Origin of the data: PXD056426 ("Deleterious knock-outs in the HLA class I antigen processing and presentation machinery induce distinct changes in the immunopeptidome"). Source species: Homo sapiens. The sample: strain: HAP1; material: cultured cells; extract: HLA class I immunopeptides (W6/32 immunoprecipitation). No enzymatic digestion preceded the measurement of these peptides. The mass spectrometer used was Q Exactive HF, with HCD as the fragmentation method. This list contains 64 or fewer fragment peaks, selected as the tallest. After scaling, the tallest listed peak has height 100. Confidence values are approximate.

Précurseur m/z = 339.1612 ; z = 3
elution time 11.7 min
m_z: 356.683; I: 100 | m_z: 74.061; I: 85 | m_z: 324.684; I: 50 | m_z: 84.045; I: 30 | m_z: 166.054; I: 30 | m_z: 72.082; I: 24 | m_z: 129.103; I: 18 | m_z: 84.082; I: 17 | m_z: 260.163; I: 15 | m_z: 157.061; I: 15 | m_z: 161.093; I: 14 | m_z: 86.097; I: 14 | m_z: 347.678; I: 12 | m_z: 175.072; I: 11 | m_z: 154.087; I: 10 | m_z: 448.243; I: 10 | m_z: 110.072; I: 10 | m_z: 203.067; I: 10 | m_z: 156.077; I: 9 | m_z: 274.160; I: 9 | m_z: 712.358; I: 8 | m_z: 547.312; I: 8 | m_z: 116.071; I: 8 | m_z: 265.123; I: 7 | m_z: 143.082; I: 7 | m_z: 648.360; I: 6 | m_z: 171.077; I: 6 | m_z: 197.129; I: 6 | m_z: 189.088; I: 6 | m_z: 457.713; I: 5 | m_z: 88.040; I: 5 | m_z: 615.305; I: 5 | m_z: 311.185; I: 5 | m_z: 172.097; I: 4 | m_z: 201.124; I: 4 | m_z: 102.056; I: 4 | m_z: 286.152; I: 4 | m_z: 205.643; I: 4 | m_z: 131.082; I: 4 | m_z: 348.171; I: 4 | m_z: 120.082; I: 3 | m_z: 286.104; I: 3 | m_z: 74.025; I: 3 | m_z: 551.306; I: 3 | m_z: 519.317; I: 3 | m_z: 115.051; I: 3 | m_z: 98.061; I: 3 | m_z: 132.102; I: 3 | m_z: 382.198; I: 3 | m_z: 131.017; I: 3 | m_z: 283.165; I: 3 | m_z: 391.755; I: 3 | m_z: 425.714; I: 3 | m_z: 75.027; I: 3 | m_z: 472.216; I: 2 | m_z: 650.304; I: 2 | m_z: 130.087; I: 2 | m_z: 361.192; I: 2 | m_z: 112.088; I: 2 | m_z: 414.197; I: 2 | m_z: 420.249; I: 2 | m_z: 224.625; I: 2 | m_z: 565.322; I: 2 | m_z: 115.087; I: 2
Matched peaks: 166.054 is y(1) +M(ox), 265.123 is y(2) +V, 615.305 is y(5) +GRH, 712.358 is y(6) +P, 356.683 is y(6)++, 414.197 is y(7)++ +D, 457.713 is y(8)++ +S, 189.088 is b(2) +TS, 425.714 is b(8)++, 102.056 is y(1)-CH4SO, 201.124 is y(2)-CH4SO, 551.306 is y(5)-CH4SO, 648.360 is y(6)-CH4SO, 324.684 is y(6)-CH4SO++, 348.171 is y(6)-NH3++, 382.198 is y(7)-CH4SO++, 171.077 is b(2)-H2O, 286.104 is b(3)-H2O, 74.061 is a(1), 161.093 is a(2), 175.072 is int SD-CO, 203.067 is int SD, 311.185 is int PGR, 448.243 is int PGRH, 547.312 is int PGRHV, 72.082 is immonium V, 88.040 is immonium D, 110.072 is immonium H, 112.088 is immonium R-NH3
Possible peptides:
  TSDPGRHVM(ox) (99%)
Cleavages seen: 6 of 8
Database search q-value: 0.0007
Source protein: Regulator of microtubule dynamics protein 3 (RMDN3, Q96TC7)
Position in protein: 56-64
Organism: Homo sapiens
Order not shown by the fragments: G5-H7